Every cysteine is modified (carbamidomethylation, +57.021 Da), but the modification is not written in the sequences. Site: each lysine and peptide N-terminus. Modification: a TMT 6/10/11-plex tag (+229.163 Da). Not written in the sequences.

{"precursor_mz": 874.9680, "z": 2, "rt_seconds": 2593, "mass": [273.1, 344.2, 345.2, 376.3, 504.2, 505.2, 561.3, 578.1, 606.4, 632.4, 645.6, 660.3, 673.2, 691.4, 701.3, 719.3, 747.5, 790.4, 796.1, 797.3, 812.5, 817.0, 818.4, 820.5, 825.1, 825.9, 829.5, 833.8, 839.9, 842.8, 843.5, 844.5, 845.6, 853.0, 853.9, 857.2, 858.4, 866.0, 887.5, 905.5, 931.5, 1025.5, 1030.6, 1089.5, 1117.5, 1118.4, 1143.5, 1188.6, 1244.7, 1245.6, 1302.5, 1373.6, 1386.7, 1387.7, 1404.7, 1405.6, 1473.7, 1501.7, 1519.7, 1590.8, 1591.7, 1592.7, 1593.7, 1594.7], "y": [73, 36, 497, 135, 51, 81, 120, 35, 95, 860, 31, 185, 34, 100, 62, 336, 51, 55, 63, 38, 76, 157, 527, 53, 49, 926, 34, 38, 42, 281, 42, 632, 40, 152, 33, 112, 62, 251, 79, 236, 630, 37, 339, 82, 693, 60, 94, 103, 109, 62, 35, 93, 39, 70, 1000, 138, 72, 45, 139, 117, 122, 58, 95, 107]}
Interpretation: N(+0.98)CTIVSPDAGGAK
ID confidence: firm
Other possibilities: none
Monoisotopic mass: 1747.9180 Da
Backbone bonds with an ion: 12 of 12
Protein: Ribose-phosphate pyrophosphokinase 1 (PRPS1, P60891)
Protein's organism: Homo sapiens
Neutral mass: 1747.921 Da
Residues whose order the peaks leave open: none
Annotated peaks: 345.2 b1, 376.3 y1, 504.2 y3, 505.2 b2, 561.3 y4, 578.1 a3, 606.4 b3, 632.4 y5, 691.4 a4, 701.3 b4-H2O, 719.3 b4, 747.5 y6, 790.4 a5, 818.4 b5, 844.5 y7, 845.6 y7 M+1, 866.0 precursor-H2O^2, 887.5 b6-H2O, 905.5 b6, 931.5 y8, 1030.6 y9, 1089.5 a8, 1117.5 b8, 1118.4 b8 M+1, 1143.5 y10, 1188.6 b9, 1244.7 y11, 1245.6 b10, 1302.5 b11, 1373.6 b12, 1386.7 y12-H2O, 1387.7 y12-NH3, 1404.7 y12, 1405.6 y12 M+1

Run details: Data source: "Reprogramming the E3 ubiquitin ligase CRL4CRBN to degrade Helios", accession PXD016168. Origin (species): Homo sapiens. The study develops small-molecule molecular glues that reprogram the CRL4-CRBN E3 ligase to degrade the Treg transcription factor Helios. Global proteomics in Jurkat cells treated with DMSO (triplicate) or 1 µM of compound ALV1 or ALV2 for 4 hours assesses degradation selectivity, with all conditions multiplexed in one TMT 11-plex pool analysed as 24 fractions. Enzymatic digestion was performed using trypsin. The instrument was Orbitrap Fusion Lumos, and the fragmentation method was CID. The fragment scans are low resolution (about ±0.5 m/z).